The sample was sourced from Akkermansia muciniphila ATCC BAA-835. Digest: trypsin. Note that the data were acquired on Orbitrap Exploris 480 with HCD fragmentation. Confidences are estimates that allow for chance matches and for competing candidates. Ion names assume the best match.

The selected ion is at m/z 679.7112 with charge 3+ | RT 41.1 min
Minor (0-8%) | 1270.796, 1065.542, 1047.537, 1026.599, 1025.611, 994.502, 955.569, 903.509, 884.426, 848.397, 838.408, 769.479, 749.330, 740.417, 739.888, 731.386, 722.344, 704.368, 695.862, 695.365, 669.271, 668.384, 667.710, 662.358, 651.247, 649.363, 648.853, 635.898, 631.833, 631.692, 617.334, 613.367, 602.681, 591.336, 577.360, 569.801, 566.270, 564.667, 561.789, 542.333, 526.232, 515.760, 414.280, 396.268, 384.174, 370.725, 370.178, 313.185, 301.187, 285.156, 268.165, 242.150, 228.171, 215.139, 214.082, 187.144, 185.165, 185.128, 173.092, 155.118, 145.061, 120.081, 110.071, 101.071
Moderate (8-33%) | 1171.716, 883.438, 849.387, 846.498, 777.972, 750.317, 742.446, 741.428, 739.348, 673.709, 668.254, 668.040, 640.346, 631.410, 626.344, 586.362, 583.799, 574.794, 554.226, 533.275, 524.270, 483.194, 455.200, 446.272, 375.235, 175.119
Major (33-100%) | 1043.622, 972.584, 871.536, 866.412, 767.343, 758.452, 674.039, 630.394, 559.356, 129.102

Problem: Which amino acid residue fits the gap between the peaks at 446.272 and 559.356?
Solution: The gap equals 113.084 and corresponds to leucine or isoleucine (L/I), which has a residue mass of 113.084.

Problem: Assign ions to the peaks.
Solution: imm(Q) (101.071) | imm(H) (110.071) | b2 (145.061) | int AT (173.092) | y1 (175.119) | int AL (185.128) | int TL-CO (187.144) | b3-H2O (214.082) | int TL (215.139) | int VK (228.171) | int LQ (242.150) | int ANV (285.156) | int KAT (301.187) | int NVV (313.185) | y7-H2O^2 (370.725) | y3 (375.235) | b8^2 (384.174) | y4 (446.272) | a5 (455.200) | b5 (483.194) | b11-H2O^2 (524.270) | b11^2 (533.275) | y5-NH3 (542.333) | b6 (554.226) | y5 (559.356) | b12-H2O^2 (574.794) | y11-H2O^2 (577.360) | b12^2 (583.799) | y11^2 (586.362) | y17^3 (602.681) | y6-NH3 (613.367) | y6 (630.394) | y18^3 (631.692) | b13-NH3^2 (631.833) | y12^2 (635.898) | b13^2 (640.346) | b7-NH3 (651.247) | precursor-H2O^3 (673.709) | precursor-NH3^3 (674.039) | b14-H2O^2 (695.365) | b14-NH3^2 (695.862) | b14^2 (704.368) | a8 (739.348) | b15^2 (739.888) | y7-NH3 (741.428) | y14^2 (742.446) | b8-H2O (749.330) | b8-NH3 (750.317) | y7 (758.452) | b8 (767.343) | y15^2 (777.972) | y16^2 (846.498) | b9-H2O (848.397) | b9-NH3 (849.387) | b9 (866.412) | y8 (871.536) | y9 (972.584) | b10 (994.502) | y10-H2O (1025.611) | y10-NH3 (1026.599) | y10 (1043.622) | b11-H2O (1047.537) | b11 (1065.542) | y11 (1171.716)

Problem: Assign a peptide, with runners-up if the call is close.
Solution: GSSNHANVVKATLQALASLR [99%]